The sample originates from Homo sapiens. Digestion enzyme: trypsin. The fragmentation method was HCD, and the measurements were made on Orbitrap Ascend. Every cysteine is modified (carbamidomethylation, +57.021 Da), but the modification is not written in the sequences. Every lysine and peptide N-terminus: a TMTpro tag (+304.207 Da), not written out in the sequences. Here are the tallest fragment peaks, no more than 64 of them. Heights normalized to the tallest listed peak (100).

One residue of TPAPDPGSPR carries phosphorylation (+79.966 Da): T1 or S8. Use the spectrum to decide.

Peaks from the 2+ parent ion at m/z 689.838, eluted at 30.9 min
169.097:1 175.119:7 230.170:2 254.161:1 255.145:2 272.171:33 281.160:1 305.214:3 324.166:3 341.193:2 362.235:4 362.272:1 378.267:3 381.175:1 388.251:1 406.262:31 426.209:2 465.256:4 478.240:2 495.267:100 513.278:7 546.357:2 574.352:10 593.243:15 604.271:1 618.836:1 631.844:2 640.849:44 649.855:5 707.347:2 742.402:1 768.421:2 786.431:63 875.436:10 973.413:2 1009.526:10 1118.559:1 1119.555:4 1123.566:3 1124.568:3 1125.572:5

The observation of b1 at 406.262, y5 at 593.243 and b5 at 786.431 is consistent with S8 and inconsistent with T1. Answer: S8 (TPAPDPGS(+79.97)PR).

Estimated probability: 99%
Interpreted peaks: y1 = 175.12; y2 = 272.17; y5 = 593.24; y9 = 973.41; b1 = 406.26; b3 = 574.35; b5 = 786.43; y2-H2O = 254.16; y2-NH3 = 255.15; y3-H3PO4 = 341.19; y5-H3PO4 = 495.27; y7-H3PO4 = 707.35; y9-H3PO4 = 875.44; b5-H2O = 768.42; b8-H3PO4 = 1009.53; a1 = 378.27; a3 = 546.36; precursor-H3PO4++ = 640.85; int PA = 169.10; int PAPD = 381.18; tag ion = 305.21